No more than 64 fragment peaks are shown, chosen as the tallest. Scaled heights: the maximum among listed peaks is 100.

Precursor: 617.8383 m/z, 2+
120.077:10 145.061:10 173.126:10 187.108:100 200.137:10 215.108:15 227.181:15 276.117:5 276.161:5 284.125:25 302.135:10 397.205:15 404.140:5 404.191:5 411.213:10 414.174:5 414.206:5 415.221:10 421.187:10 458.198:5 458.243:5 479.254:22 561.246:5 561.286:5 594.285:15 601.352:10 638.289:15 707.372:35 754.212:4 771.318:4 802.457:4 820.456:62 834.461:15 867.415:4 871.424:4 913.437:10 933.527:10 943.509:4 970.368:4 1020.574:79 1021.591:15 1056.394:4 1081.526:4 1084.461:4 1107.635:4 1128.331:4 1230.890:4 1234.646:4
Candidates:
1. DVSLLLDQGFK: 0.99
Elemental formula: C56H91N13O18
Monoisotopic mass: 1233.6605 Da
Error: +1.2 ppm
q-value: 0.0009
Residues the ladder does not order: D1-V2, Q8-K11
Annotation:
mz,ion
187.108,a2
1020.574,y9
820.456,y7
707.372,y6
284.125,b3-18
479.254,y4
397.205,b4-18
594.285,y5
302.135,b3
415.221,b4
933.527,y8
802.457,y7-18

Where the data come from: The biological source of the sample is Cicer arietinum. Sample conditions: material: seed; extract: TiO2 phosphopeptide enrichment. Digestion enzyme: trypsin. Measurements were performed with TripleTOF 6600 as the instrument.